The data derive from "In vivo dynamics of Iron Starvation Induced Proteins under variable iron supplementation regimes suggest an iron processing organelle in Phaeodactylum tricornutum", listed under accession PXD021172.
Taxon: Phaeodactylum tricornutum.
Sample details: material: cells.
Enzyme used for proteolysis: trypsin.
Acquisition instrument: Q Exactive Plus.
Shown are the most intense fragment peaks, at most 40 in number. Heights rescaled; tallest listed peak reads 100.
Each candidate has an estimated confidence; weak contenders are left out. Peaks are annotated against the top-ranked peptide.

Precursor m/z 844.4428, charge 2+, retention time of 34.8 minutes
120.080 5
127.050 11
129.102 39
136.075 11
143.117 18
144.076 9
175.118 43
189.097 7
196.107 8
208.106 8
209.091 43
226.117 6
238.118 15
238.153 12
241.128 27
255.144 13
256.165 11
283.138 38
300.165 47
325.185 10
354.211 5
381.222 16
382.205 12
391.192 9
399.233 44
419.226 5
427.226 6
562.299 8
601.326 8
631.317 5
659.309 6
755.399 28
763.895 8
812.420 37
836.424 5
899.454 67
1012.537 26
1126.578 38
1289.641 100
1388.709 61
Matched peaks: 1289.641 -> y12+ | 899.454 -> y9+ | 1388.709 -> y13+ | 300.165 -> b2+ | 399.233 -> b3+ | 175.118 -> y1+ | 283.138 -> b2-NH3+ | 1126.578 -> y11+ | 812.420 -> y8+ | 755.399 -> y7+ | 1012.537 -> y10+ | 381.222 -> b3-H2O+ | 382.205 -> b3-NH3+ | 136.075 -> imm. Y | 391.192 -> y3+ | 144.076 -> a1+ | 601.326 -> y5+ | 562.299 -> b4+ | 659.309 -> b5-NH3+
Top hit: [+57.0215]-NKVYNLSGPGPITDR, probability 0.60 / NK[+57.0215]VYNLSGPGPITDR, probability 0.10
The fragments leave the site open.